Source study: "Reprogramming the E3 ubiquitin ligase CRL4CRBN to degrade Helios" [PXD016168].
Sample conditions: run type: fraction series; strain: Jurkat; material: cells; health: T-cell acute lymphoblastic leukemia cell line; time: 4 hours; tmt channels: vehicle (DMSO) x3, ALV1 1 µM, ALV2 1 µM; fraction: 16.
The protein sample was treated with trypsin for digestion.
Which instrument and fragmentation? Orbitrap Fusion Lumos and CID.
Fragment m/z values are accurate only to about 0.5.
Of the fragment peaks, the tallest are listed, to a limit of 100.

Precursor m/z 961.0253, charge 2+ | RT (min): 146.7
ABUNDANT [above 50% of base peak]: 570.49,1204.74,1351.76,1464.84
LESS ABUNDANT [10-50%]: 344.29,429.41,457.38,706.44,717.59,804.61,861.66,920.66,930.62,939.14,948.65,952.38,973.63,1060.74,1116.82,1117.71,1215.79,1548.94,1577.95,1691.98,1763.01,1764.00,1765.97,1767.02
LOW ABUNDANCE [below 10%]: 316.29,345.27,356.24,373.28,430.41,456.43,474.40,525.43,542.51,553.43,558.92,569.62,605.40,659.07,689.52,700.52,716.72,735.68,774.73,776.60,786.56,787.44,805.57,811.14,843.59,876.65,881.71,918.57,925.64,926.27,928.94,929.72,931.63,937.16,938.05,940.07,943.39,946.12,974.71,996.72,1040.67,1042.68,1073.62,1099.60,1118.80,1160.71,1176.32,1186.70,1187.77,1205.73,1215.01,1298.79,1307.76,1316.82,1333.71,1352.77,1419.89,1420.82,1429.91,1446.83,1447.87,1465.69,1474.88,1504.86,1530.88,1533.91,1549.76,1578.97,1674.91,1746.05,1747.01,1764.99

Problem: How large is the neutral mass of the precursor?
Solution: A neutral mass of 1920.036 Da follows from (m/z − 1.00728) × 2.

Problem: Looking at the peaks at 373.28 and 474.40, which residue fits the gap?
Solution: The step is 101.12; threonine (T) has residue mass 101.05 and matches it.

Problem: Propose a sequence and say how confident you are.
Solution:
1. [TMT6plex]-NLLFSGSPAVTMTPTR (confidence 99%)

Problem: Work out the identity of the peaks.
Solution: [(373.28, "y3"), (474.40, "y4"), (605.40, "y5"), (706.44, "y6"), (805.57, "y7"), (973.63, "y9"), (1060.74, "y10"), (1117.71, "y11"), (1204.74, "y12"), (1351.76, "y13"), (1464.84, "y14"), (1577.95, "y15"), (344.29, "b1"), (457.38, "b2"), (570.49, "b3"), (717.59, "b4"), (804.61, "b5"), (861.66, "b6"), (948.65, "b7"), (1116.82, "b9"), (1215.79, "b10"), (1316.82, "b11"), (1548.94, "b13"), (1747.01, "b15"), (356.24, "y3-NH3"), (456.43, "y4-H2O"), (1042.68, "y10-H2O"), (1186.70, "y12-H2O"), (1333.71, "y13-H2O"), (1446.83, "y14-H2O"), (553.43, "b3-NH3"), (700.52, "b4-NH3"), (786.56, "b5-H2O"), (843.59, "b6-H2O"), (930.62, "b7-H2O"), (1298.79, "b11-H2O"), (1429.91, "b12-H2O"), (1530.88, "b13-H2O"), (316.29, "a1"), (429.41, "a2"), (542.51, "a3"), (689.52, "a4"), (776.60, "a5"), (920.66, "a7"), (952.38, "precursor-H2O²⁺"), (974.71, "y9 13C"), (1118.80, "y11 13C"), (1205.73, "y12 13C"), (1352.77, "y13 13C"), (1465.69, "y14 13C"), (1549.76, "b13 13C"), (1578.97, "y15 13C")]

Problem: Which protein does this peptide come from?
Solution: Rho GTPase-activating protein 19 (ARHGAP19, Q14CB8), residues 464 to 479.

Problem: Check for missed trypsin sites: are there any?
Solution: Missed sites: 0.